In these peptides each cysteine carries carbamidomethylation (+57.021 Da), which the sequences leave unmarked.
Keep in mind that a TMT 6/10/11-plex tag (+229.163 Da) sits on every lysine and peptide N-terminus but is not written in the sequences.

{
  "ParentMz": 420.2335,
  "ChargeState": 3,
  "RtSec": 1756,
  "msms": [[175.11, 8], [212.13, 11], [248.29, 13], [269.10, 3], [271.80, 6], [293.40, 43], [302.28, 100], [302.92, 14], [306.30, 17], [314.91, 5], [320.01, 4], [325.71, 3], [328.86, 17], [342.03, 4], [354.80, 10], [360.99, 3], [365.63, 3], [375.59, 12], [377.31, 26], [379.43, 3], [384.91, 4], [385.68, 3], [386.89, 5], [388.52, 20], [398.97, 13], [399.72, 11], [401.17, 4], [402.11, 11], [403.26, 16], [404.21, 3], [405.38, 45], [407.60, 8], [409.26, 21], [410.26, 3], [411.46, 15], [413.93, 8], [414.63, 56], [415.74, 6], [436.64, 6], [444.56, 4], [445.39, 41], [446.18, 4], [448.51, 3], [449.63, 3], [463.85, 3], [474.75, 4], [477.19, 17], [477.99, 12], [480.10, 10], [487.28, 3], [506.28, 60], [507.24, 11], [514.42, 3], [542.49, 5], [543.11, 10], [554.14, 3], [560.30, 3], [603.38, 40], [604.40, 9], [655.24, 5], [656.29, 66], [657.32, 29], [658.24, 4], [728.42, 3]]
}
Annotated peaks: 175.11 y1 +R, 409.26 y3 +PH, 506.28 y4 +P, 603.38 y5 +P, 302.28 y5(2+), 445.39 b3 +TGG, 542.49 b4 +P, 656.29 b5 +N, 328.86 b5(2+), 377.31 b6(2+) +P, 543.11 b9(2+) +PPH, 414.63 p-18(3+), 410.26 y3 isotope, 507.24 y4 isotope, 604.40 y5 isotope, 657.32 b5 isotope
Best hit: TGGPNPPPHR (0.99)
Mods: only the fixed ones | Elemental formula: C52[13C]4H88N17[15N]O15 | Precursor error: +0.4 ppm | Intensity explained: 54% | Bond coverage: 6 of 9 | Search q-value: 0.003 | Protein match: C2H2-type zinc finger transcription factor (PAPYR_2400, A0ABQ8US40) | Position in protein: 533-542 | Protein's organism: Paratrimastix pyriformis | Order taken from the database: T1-G3, P8-H9

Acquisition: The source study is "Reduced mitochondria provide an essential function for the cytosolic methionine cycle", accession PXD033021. The material is from Paratrimastix pyriformis. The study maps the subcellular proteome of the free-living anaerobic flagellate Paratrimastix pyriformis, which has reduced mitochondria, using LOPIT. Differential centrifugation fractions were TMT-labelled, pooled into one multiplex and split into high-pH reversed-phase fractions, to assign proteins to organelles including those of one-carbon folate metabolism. Digested with trypsin. Instrument used: Orbitrap Fusion. Fragmentation used: CID. MS2 resolution: low (0.5 m/z tolerance).